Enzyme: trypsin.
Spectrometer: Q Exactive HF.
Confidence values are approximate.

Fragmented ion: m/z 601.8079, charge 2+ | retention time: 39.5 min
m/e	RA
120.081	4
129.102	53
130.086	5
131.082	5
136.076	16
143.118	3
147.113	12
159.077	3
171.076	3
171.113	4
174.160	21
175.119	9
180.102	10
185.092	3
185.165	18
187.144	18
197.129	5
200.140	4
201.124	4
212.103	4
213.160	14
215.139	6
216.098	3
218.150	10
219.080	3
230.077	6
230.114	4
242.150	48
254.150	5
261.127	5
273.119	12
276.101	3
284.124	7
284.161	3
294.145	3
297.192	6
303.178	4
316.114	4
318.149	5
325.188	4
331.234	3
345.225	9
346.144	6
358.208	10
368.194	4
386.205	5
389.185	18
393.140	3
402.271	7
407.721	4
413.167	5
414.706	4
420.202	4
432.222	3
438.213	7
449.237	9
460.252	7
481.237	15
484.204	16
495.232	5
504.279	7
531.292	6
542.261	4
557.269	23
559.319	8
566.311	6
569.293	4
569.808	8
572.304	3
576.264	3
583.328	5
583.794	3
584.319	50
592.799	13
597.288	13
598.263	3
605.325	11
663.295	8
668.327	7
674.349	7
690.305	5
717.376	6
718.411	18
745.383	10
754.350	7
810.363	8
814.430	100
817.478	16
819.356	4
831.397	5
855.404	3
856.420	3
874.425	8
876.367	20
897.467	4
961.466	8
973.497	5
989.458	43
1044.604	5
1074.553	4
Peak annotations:
y_1 +K 147.113
y_2 +A 218.150
y_3 +I 331.234
y_4 +A 402.271
y_7 +ADE 717.376
y_8 +P 814.430
y_8²⁺ 407.721
y_9 +M[Oxidation] 961.466
y_9²⁺ 481.237
y_10 +L 1074.553
b_3 +AGL 242.150
b_4 +M[Oxidation] 389.185
b_6 +PA 557.269
y_1-H2O 129.102
y_1-NH3 130.086
y_2-H2O 200.140
y_2-NH3 201.124
y_9-CH4SO 897.467
y_9-CH4SO²⁺ 449.237
b_4-CH4SO 325.188
precursor-CH4SO²⁺ 569.808
precursor-H2O²⁺ 592.799
int(PAD) 284.124
int(ADE) 316.114
int(GLM[Oxidation]) 318.149
int(PADE) 413.167
int(PADEA) 484.204
int(PADEAI) 597.288
First choice: AGLM[Oxidation]PADEAIAK 0.99
Mods: oxidation on M4
Matched intensity: 42%
Bonds covered: 9 of 11
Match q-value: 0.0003
Order taken from the database: A1-G2, D7-E8
Probably co-isolated: SAGGIVLTGSAAAK (2+, m/z 601.84): b_2 159.077, b_3 216.098, b_4 273.119, b_5 386.205, y_6 504.279, y_7 605.325, y_8 718.411, y_9 817.478, y_12 1044.604